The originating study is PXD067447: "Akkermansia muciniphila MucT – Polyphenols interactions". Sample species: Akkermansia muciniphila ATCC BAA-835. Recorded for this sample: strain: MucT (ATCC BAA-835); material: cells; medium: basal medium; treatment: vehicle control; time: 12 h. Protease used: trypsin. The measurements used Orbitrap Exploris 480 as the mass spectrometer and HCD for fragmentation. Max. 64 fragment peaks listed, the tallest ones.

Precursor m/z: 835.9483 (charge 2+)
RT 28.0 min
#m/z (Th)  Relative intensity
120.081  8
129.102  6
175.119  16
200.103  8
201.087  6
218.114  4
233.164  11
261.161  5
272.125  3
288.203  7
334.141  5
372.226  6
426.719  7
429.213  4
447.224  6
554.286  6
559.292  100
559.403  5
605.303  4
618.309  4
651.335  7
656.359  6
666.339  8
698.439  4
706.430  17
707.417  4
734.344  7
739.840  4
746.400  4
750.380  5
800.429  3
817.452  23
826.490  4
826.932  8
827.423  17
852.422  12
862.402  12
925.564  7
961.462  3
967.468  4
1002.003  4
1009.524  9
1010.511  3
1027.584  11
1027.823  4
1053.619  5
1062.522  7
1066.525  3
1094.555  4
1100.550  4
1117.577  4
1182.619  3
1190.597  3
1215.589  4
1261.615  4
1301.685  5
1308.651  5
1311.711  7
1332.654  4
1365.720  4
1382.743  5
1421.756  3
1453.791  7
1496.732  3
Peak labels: 120.08 [immonium F] | 200.10 [y2-18] | 201.09 [y2-17] | 218.11 [y2] | 272.13 [y3-17] | 656.36 [b11^2] | 698.44 [b6] | 826.49 [b7] | 826.93 [p-18^2] | 827.42 [p-17^2] | 925.56 [b8] | 1053.62 [b9] | 1311.71 [b11] | 1365.72 [b12-17] | 1382.74 [b12] | 1453.79 [b13]
Best match: VPFRVVQVQEEAAQA
Conf.: 99%
Next best: none in contention
Elemental formula: C74H119N21O23; Mass error: +2.0 ppm; Explained intensity: 20%; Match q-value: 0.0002; Measured neutral mass: 1669.882 Da
Another precursor seems to contribute: LFADYYKTHEAQAEVDKAAQTVQETNNTR [z=4] - 175.12 [y1] | 261.16 [b2] | 447.22 [b4] | 605.30 [y5] | 734.34 [y6] | 862.40 [y7] | 1062.52 [y9] | 1261.62 [y11] | 1332.65 [y12]